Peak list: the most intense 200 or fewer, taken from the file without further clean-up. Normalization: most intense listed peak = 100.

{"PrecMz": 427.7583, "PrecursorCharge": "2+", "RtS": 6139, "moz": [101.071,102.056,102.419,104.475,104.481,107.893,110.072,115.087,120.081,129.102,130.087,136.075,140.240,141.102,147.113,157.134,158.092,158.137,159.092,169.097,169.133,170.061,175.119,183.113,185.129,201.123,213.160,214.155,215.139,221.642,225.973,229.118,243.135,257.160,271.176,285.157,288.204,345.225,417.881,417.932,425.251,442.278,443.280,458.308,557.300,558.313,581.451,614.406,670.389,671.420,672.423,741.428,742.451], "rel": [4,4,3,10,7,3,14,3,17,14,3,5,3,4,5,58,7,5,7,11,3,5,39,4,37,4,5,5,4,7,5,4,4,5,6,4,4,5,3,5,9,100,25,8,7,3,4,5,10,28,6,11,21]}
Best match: LALDPAVR
Reliability: confident, 99%
Lower-ranked matches: n/a
PTMs: none | Molecular formula: C38H67N11O11 | Theoretical neutral mass: 853.5022 Da | Mass error: -0.1 ppm | Intensity explained: 60% | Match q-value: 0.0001 | Species: Bordetella bronchiseptica | Measured neutral mass: 853.502 Da | Residues whose order the peaks leave open: A6-V7
Explained peaks:
y1	175.119
y3	345.225
y4	442.278
y4^2+	221.642
y5	557.300
y6	670.389
y7	741.428
b2	185.129
y1-NH3	158.092
y2-NH3	257.160
y4-NH3	425.251
a2	157.134
PA-CO internal	141.102
PA internal	169.097
LD-CO internal	201.123
LD internal	229.118
a2 isotope	158.137
y4 isotope	443.280

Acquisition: Sample species: Bordetella bronchiseptica. Sample conditions: material: cells; medium: Stainer-Scholte medium. Digested with trypsin. Spectra from Q Exactive.